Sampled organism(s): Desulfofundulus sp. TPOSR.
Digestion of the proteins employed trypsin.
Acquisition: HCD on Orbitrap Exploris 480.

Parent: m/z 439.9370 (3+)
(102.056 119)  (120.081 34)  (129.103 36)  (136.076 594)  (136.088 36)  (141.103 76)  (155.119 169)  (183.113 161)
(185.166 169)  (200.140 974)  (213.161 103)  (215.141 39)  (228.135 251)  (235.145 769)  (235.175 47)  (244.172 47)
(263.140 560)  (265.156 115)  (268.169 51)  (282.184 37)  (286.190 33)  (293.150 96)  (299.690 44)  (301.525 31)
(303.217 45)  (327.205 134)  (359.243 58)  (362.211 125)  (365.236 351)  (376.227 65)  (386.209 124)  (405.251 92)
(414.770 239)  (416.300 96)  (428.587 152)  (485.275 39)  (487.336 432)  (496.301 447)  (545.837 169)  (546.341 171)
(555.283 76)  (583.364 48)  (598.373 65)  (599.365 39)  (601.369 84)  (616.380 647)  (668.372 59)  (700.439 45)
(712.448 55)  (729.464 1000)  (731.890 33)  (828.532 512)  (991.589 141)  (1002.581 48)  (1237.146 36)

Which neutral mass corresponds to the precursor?
Applying (m/z − 1.00728) × 3 yields 1316.789 Da.

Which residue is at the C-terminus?
Lysine, symbol K.

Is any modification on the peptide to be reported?
No reportable modification.

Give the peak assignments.
303.217 (y2 +RK), 416.300 (y3 +I), 487.336 (y4 +A), 244.172 (y4++), 616.380 (y5 +E), 729.464 (y6 +L), 365.236 (y6++), 828.532 (y7 +V), 414.770 (y7++), 991.589 (y8 +Y), 496.301 (y8++), 545.837 (y9++ +V), 228.135 (b2 +NL), 327.205 (b3 +V), 129.103 (y1-H2O), 286.190 (y2-NH3), 598.373 (y5-H2O), 299.690 (y5-H2O++), 200.140 (a2), 185.166 (int. LV-CO), 213.161 (int. LV), 235.145 (int. VY-CO), 263.140 (int. VY), 362.211 (int. VYV), 376.227 (int. LVY), 102.056 (E immonium), 136.076 (Y immonium), 546.341 (y9++ iso1)

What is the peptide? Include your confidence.
1. NLVYVLEAIRK (99%)

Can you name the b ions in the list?
b2 and b3.

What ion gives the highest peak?
Ion y6 is the peak at m/z 729.464: the last 6 residues (LEAIRK), charge 1+.